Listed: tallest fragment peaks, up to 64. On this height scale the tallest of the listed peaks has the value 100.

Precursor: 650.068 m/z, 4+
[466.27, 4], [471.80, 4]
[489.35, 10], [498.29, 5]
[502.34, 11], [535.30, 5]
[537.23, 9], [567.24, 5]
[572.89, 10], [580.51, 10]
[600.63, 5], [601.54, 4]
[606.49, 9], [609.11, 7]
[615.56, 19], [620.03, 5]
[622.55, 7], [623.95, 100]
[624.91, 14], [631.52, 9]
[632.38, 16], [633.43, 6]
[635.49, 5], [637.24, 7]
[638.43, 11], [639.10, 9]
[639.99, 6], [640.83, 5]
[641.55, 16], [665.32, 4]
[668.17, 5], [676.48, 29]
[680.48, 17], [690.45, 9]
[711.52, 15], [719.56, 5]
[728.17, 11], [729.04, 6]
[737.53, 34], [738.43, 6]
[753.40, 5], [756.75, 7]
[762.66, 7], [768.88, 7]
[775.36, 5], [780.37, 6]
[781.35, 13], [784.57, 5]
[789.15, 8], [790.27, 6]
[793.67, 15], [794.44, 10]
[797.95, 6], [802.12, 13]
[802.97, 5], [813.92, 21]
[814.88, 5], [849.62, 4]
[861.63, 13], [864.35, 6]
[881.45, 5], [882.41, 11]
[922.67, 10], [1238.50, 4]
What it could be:
- FFEDELTLENLSRPQLQAMC(cam)R, probability 99%
PTMs: carbamidomethylation on C20; Monoisotopic mass: 2596.2414 Da; Share of listed intensity explained: 45%; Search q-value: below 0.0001; Order not fixed by the main ion series: F1-E5, P14-L16, M19-R21
Ions assigned:
[466.27, 4] (y(3)), [471.80, 4] (unknown)
[489.35, 10] (unknown), [498.29, 5] (unknown)
[502.34, 11] (y(8)^2), [535.30, 5] (unknown)
[537.23, 9] (y(4)), [567.24, 5] (unknown)
[572.89, 10] (y(14)^3), [580.51, 10] (y(9)^2)
[600.63, 5] (unknown), [601.54, 4] (unknown)
[606.49, 9] (y(15)^3), [609.11, 7] (unknown)
[615.56, 19] (unknown), [620.03, 5] (unknown)
[622.55, 7] (unknown), [623.95, 100] (y(10)^2)
[624.91, 14] (unknown), [631.52, 9] (unknown)
[632.38, 16] (unknown), [633.43, 6] (unknown)
[635.49, 5] (unknown), [637.24, 7] (unknown)
[638.43, 11] (unknown), [639.10, 9] (unknown)
[639.99, 6] (unknown), [640.83, 5] (unknown)
[641.55, 16] (unknown), [665.32, 4] (y(5))
[668.17, 5] (b(5)), [676.48, 29] (b(11)^2)
[680.48, 17] (y(11)^2), [690.45, 9] (unknown)
[711.52, 15] (unknown), [719.56, 5] (unknown)
[728.17, 11] (unknown), [729.04, 6] (unknown)
[737.53, 34] (y(12)^2), [738.43, 6] (unknown)
[753.40, 5] (unknown), [756.75, 7] (unknown)
[762.66, 7] (unknown), [768.88, 7] (unknown)
[775.36, 5] (unknown), [780.37, 6] (unknown)
[781.35, 13] (b(6)), [784.57, 5] (unknown)
[789.15, 8] (b(13)-18^2), [790.27, 6] (unknown)
[793.67, 15] (unknown), [794.44, 10] (unknown)
[797.95, 6] (b(13)^2), [802.12, 13] (y(13)^2)
[802.97, 5] (unknown), [813.92, 21] (unknown)
[814.88, 5] (unknown), [849.62, 4] (unknown)
[861.63, 13] (unknown), [864.35, 6] (b(7)-18)
[881.45, 5] (unknown), [882.41, 11] (b(7))
[922.67, 10] (unknown), [1238.50, 4] (b(10))

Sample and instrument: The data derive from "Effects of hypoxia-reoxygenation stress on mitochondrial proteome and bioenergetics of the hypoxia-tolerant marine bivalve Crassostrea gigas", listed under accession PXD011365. The sample material stems from Magallana gigas. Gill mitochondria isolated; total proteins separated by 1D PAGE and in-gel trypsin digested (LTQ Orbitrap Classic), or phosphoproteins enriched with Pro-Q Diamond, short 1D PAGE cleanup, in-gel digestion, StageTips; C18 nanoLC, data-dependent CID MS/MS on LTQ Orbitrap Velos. Conditions of this sample: material: gill mitochondria; extract: phosphoprotein-enriched mitochondrial proteins. The peptides come from proteins digested with trypsin. Fragment tolerance: 0.5 m/z.